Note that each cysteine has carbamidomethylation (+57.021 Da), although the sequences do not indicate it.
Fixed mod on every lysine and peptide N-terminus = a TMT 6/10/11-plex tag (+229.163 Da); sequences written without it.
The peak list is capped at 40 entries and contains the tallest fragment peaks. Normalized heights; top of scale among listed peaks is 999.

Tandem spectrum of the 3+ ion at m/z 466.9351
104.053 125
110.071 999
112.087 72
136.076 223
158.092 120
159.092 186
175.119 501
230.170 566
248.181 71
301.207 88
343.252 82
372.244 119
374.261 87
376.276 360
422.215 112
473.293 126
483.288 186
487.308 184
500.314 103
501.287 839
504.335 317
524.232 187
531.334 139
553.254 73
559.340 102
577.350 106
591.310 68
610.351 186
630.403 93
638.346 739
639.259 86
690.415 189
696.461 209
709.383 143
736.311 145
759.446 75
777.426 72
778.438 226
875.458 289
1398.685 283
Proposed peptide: AAEHAWQK
Estimated confidence: confident
PTMs: only the fixed ones | Formula: C58[13C]8H101N15[15N]2O16 | Monoisotopic mass: 1397.7821 Da | Precursor mass error: +1.0 ppm | Explained intensity: 57% | Bonds covered: 7 of 7 | Protein: Ubiquitin carboxyl-terminal hydrolase 8 (USP8, P40818) | Location: 906-913 | Protein's organism: Homo sapiens | Observed mass: 1397.783 Da
Peak identities:
* 110.07 = H immonium
* 159.09 = W immonium
* 230.17 = intact tag
* 301.21 = b1
* 372.24 = b2
* 376.28 = y1
* 473.29 = a3
* 487.31 = y2-NH3
* 501.29 = b3
* 504.34 = y2
* 610.35 = a4
* 638.35 = b4
* 690.42 = y3
* 709.38 = b5

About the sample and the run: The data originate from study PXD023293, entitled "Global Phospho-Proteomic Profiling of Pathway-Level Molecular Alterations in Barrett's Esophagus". Sampled organism(s): Homo sapiens. The sample: material: esophageal biopsy; multiplexed: Barrett's esophagus, paired adjacent normal and non-Barrett's control biopsies. Proteins were digested with trypsin. MS instrument: Q Exactive HF-X. Fragments with a clear isotope pattern were recalculated as singly charged ions.